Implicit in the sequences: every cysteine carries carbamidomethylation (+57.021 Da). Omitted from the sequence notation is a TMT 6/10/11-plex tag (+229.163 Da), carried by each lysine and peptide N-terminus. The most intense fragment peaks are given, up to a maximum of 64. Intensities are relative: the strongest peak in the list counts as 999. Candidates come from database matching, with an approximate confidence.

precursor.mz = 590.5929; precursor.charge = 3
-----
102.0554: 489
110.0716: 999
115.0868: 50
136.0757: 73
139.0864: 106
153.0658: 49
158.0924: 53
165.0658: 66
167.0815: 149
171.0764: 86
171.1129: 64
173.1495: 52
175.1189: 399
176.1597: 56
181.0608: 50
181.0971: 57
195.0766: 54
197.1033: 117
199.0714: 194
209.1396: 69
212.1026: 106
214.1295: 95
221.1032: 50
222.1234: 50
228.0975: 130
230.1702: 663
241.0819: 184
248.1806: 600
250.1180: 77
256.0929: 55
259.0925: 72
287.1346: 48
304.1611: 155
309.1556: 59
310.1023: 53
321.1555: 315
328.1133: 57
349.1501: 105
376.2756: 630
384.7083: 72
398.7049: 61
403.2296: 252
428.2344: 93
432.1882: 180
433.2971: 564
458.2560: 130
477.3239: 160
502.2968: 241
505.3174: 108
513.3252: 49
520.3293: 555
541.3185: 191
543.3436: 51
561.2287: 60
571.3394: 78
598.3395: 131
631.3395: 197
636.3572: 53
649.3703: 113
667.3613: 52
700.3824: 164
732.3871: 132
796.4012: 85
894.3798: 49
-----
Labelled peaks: 376.2756 = y1; 433.2971 = y2; 520.3293 = y3; 649.3703 = y4; 631.3395 = y4-H2O; 428.2344 = b2-H3PO4; 541.3185 = b3-H3PO4; 598.3395 = b4-H3PO4; 894.3798 = b6-H3PO4; 102.0554 = imm. E; 230.1702 = tag ion
Top candidate: ES[+79.9663]LGS[+79.9663]EEESGK [secure, 99%]
Modifications: phosphorylation on S2 and phosphorylation on S5
Intensity explained: 35%
Protein match: FACT complex subunit SPT16 (SUPT16H, Q9Y5B9)
Residues whose order the peaks leave open: E1-E7

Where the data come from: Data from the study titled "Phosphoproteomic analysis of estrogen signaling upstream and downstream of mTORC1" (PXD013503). Organism(s): Homo sapiens. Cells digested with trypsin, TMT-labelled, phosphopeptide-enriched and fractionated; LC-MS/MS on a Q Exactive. MS used: Q Exactive.